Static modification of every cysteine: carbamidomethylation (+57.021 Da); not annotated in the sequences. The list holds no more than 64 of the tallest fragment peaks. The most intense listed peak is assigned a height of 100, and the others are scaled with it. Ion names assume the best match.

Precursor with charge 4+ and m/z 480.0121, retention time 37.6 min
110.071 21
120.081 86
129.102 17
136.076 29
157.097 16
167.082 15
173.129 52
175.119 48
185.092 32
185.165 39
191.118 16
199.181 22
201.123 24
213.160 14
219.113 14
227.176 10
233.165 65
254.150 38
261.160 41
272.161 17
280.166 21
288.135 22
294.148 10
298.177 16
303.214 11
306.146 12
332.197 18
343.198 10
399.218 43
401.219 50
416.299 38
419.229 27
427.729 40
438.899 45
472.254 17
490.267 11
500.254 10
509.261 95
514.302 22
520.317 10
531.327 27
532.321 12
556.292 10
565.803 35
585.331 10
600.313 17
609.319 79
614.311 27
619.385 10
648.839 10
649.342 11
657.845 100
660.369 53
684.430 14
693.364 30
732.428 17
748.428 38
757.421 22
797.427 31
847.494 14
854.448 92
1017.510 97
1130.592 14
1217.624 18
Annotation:
110.071,imm. H
120.081,imm. F
136.076,imm. Y
157.097,int PS-28
167.082,int PS-18
173.129,int SI-28
175.119,y1
185.092,int PS
191.118,int FA-28
201.123,int SI
219.113,int FA
233.165,a2
254.150,int ASI-18
261.160,b2
272.161,int ASI
280.166,int PSI-18
288.135,int FAS-18
298.177,int PSI
303.214,y2
306.146,int FAS
332.197,b3
343.198,int ASIA
399.218,y6^2+
401.219,b4-18
416.299,y3
419.229,b4
427.729,y7^2+
438.899,y11^3+
500.254,y8-18^2+
509.261,y8^2+
514.302,b5-18
531.327,y4
565.803,y9^2+
600.313,y10-18^2+
609.319,y10^2+
648.839,y11-18^2+
649.342,y11-18^2+ M+1
657.845,y11^2+
660.369,y5
693.364,y12^2+
797.427,y6
854.448,y7
1017.510,y8
1130.592,y9
1217.624,y10
Potential peptides:
  IFASIAPSIYGHEDIKR, firm, 99%
Modifications: none | Calculated monoisotopic mass: 1916.0156 Da | Error: +1.9 ppm | Matched intensity: 83% | Bond coverage: 15 of 16 | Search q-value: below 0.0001 | Precursor neutral mass: 1916.019 Da | Residues the ladder does not order: I1-F2
Probable co-eluting peptide: IVEVLLM[+15.9949]K/2 at m/z 480.79, with b2 213.160, y2 294.148, y4 520.317, y5 619.385, y6 748.428, y7 847.494

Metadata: The sample under study is from Homo sapiens. Sample details: strain: HEK293T; material: cells; genotype: control vector; treatment: control (empty vector); extract: anti-Flag immunoprecipitation. Proteolysis: trypsin. Spectra were recorded on Orbitrap Fusion Lumos using HCD fragmentation.